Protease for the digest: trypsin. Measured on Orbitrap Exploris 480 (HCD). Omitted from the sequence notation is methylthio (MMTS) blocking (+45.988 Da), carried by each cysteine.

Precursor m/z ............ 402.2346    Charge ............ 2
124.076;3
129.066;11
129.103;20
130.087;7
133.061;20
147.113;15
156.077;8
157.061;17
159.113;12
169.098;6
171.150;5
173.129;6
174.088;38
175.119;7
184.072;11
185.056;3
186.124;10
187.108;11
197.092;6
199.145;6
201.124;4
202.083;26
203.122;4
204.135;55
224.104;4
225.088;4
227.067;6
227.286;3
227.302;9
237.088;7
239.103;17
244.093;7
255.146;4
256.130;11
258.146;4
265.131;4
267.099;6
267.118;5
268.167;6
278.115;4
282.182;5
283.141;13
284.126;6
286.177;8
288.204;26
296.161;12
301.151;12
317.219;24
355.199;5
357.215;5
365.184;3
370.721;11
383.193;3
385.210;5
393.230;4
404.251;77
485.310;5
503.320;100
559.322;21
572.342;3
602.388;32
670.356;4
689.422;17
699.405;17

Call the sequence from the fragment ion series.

Precursor m/z 402.2346, charge 2+, neutral mass 802.455 Da.

y series, C-terminal residue first, counted from water plus a proton (19.018):
y1 147.113: +128.095 = K
y2 204.135: +57.022 = G
y3 317.219: +113.084 = L/I
y4 404.251: +87.032 = S
y5 503.320: +99.069 = V
y6 602.388: +99.068 = V
y7 689.422: +87.034 = S
From the final y ion to the full peptide (MH+): 114.04 = N

b ladder, starting at 1.007 for a proton, read from the N-terminus:
b2 202.083: +201.076 = a gap consistent with N + S
b3 301.151: +99.068 = V

The peptide assignment is NSVVSLGK, for which the calculated mass is 802.455 Da. Caveat: nothing in these steps tells L from I.

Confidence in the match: confident
Assigned peaks: 129.103 [y1-H2O] | 130.087 [y1-NH3] | 147.113 [y1] | 171.150 [int VV-CO] | 173.129 [int SL-CO] | 174.088 [a2] | 184.072 [b2-H2O] | 185.056 [b2-NH3] | 186.124 [y2-H2O] | 187.108 [y2-NH3] | 199.145 [int VV] | 201.124 [int SL] | 202.083 [b2] | 204.135 [y2] | 258.146 [int SLG] | 268.167 [int SVV-H2O] | 283.141 [b3-H2O] | 284.126 [b3-NH3] | 286.177 [int SVV] | 301.151 [b3] | 317.219 [y3] | 357.215 [int VSLG] | 383.193 [b4-NH3] | 393.230 [precursor-H2O++] | 404.251 [y4] | 485.310 [y5-H2O] | 503.320 [y5] | 602.388 [y6] | 689.422 [y7]